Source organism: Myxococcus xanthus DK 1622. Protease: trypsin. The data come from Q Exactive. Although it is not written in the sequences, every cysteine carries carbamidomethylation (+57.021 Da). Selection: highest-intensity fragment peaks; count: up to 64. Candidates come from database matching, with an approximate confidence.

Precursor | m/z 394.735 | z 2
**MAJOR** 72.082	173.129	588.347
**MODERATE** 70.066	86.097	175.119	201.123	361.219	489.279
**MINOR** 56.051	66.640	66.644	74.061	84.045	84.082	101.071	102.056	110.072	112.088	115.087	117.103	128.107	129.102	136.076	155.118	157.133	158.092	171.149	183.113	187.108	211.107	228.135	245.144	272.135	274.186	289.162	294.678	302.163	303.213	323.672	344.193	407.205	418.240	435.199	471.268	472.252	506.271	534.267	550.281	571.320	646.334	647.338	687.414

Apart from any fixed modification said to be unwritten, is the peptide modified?
No modification to report.

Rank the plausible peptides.
TVVQSVR - 99%

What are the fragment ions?
ion	m/z
y1	175.12
y2	274.19
y3	361.22
y4	489.28
y4^2	245.14
y5	588.35
y5^2	294.68
y6	687.41
b2	201.12
y1-NH3	158.09
y3-NH3	344.19
y4-H2O	471.27
y4-NH3	472.25
y5-NH3	571.32
b2-H2O	183.11
a1	74.06
a2	173.13
internal-SV	187.11
internal-VQ	228.14
immonium V	72.08
immonium Q-NH3	84.05
immonium Q	101.07
immonium R-NH3	112.09
Another precursor seems to contribute: RDYVPMDKR, 3+, precursor 393.87. Ions: b2 272.14, y2 303.21, y3 418.24, b3 435.20, b4 534.27, y5 646.33